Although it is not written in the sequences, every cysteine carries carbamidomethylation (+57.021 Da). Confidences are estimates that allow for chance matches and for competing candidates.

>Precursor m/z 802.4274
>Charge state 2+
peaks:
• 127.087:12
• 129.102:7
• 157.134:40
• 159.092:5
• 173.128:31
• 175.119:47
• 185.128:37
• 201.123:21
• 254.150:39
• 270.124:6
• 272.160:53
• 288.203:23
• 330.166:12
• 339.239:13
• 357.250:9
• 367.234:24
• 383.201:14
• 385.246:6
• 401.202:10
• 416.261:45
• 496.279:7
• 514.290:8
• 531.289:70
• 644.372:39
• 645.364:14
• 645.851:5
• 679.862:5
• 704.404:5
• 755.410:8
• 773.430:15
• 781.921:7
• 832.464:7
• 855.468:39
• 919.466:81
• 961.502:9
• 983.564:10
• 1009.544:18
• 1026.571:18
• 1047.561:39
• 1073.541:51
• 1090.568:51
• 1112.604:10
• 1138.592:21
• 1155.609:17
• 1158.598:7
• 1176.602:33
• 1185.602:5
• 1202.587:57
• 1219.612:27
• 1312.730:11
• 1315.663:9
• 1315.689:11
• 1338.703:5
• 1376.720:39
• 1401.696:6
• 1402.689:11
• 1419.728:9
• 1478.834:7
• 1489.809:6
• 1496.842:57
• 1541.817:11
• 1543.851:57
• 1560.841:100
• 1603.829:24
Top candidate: ALSIEK[+43.0058]M[+15.9949]QLDQIR
Probability correct: 0.90
Monoisotopic mass: 1602.8399 Da; Explained intensity: 59%; Bond coverage: 10 of 12; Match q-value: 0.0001; Taxon: Pseudomonas aeruginosa
Peak labels: 157.134: a2, 173.128: internal LS-CO, 175.119: y1, 185.128: b2, 201.123: internal LS, 254.150: b3-H2O, 272.160: b3, 288.203: y2, 330.166: internal SIE, 357.250: a4, 367.234: b4-H2O, 385.246: b4, 416.261: y3, 496.279: b5-H2O, 514.290: b5, 531.289: y4, 644.372: y5, 755.410: y6-NH3, 855.468: y7-CH4SO, 919.466: y7, 1026.571: y8-CH4SO, 1073.541: y8-NH3, 1090.568: y8, 1155.609: y9-CH4SO, 1202.587: y9-NH3, 1219.612: y9, 1315.663: y10-NH3, 1402.689: y11-NH3, 1419.728: y11

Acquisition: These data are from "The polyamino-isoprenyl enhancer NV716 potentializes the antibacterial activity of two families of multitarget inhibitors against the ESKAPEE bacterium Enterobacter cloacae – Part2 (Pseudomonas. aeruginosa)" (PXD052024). Taxon: Pseudomonas aeruginosa BWHPSA046. Experimental condition: strain: PAO1; material: total cell lysate; extract: streptavidin enrichment of desthiobiotin-clicked proteins. Digestion protease: trypsin. Spectra were acquired on Q Exactive Plus. The software merged each recognised isotope cluster into one peak at charge 1.